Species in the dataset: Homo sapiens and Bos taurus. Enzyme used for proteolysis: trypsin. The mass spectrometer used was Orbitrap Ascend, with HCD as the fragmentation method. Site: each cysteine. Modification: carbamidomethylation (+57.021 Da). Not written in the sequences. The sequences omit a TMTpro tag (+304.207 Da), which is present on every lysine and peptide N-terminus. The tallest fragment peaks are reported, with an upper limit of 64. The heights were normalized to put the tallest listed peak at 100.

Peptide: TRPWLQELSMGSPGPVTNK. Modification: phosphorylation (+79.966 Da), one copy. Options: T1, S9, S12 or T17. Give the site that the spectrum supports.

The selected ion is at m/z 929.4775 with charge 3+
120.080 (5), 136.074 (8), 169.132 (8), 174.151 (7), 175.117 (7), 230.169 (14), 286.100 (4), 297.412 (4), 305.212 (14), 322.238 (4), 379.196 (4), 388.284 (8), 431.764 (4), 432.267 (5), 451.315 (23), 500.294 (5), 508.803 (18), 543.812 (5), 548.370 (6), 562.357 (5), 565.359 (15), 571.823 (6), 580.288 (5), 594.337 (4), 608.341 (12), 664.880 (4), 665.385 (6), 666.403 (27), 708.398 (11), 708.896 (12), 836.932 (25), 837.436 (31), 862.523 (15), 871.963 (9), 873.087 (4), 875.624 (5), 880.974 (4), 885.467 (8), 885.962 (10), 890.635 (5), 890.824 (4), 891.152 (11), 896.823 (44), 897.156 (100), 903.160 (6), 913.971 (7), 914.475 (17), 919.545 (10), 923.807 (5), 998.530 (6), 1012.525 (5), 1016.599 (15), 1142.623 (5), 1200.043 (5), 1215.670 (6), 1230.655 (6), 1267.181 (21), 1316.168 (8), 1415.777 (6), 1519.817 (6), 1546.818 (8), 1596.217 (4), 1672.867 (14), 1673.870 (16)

There is a fit between b9^2 at 708.398, b9 at 1415.777 and b10 at 1546.818 and S12, and none between b9^2 at 708.398, b9 at 1415.777 and b10 at 1546.818 and S9. There is a fit between y7^2 at 508.803, y3 at 666.403 and y7 at 1016.599 and S12, and none between y7^2 at 508.803, y3 at 666.403 and y7 at 1016.599 and T17. b7^2 at 608.341, b9^2 at 708.398 and b10 at 1546.818: consistent with S12, not with T1. Site: S12. Peptide: TRPWLQELSMGS(ph)PGPVTNK.

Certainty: firm
Fragment ions: 305.212 = tag ion, 431.764 = y5^2, 451.315 = y1, 500.294 = y7-NH3^2, 508.803 = y7^2, 543.812 = b6^2, 562.357 = b2, 565.359 = y2, 571.823 = y9-H3PO4^2, 608.341 = b7^2, 664.880 = b8^2, 665.385 = b8^2+i, 666.403 = y3, 708.398 = b9^2, 708.896 = b9^2+i, 836.932 = b12-H3PO4^2, 837.436 = b12-H3PO4^2+i, 862.523 = y5, 885.467 = b13-H3PO4^2, 885.962 = b13-H3PO4^2+i, 896.823 = precursor-H3PO4^3, 897.156 = precursor-H3PO4^3+i, 913.971 = b14-H3PO4^2, 919.545 = y6, 923.807 = precursor-NH3^3, 1016.599 = y7, 1142.623 = y9-H3PO4, 1215.670 = b7, 1415.777 = b9, 1546.818 = b10, 1672.867 = b12-H3PO4, 1673.870 = b12-H3PO4+i